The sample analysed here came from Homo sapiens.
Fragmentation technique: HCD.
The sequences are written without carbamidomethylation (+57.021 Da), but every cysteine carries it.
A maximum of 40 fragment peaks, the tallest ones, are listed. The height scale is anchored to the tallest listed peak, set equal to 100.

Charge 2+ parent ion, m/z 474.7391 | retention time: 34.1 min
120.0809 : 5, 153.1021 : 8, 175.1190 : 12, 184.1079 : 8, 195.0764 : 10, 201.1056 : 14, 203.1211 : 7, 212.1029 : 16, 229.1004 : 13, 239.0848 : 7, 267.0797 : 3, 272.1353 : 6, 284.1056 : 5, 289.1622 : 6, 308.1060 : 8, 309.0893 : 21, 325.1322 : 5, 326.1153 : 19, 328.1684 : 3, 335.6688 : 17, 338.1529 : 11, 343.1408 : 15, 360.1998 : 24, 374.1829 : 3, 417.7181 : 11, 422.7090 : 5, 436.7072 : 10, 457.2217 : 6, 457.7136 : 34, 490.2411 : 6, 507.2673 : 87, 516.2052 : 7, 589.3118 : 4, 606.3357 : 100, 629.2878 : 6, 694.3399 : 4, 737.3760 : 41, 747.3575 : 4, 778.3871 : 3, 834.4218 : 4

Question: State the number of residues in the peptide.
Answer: It contains 8 residues.

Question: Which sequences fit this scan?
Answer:
#1 NPMVFANR (very high, 99%)

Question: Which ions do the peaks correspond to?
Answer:
| m/z | ion |
|---|---|
| 175.12 | y1 |
| 289.16 | y2 |
| 360.20 | y3 |
| 507.27 | y4 |
| 606.34 | y5 |
| 737.38 | y6 |
| 834.42 | y7 |
| 417.72 | y7++ |
| 212.10 | b2 |
| 343.14 | b3 |
| 272.14 | y2-NH3 |
| 490.24 | y4-NH3 |
| 589.31 | y5-NH3 |
| 195.08 | b2-NH3 |
| 325.13 | b3-H2O |
| 326.12 | b3-NH3 |
| 184.11 | a2 |
| 201.11 | PM-CO internal |
| 229.10 | PM internal |
| 328.17 | PMV internal |
| 120.08 | Imm-F |

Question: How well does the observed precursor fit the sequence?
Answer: Error -1.1 ppm vs. calculated m/z 474.7396.

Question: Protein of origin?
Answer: Histidine ammonia-lyase (HAL, P42357), residues 428 to 435.

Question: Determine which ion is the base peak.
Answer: The ion observed at m/z 606.3357 is y5. It represents the last 5 residues (VFANR), charge 1+.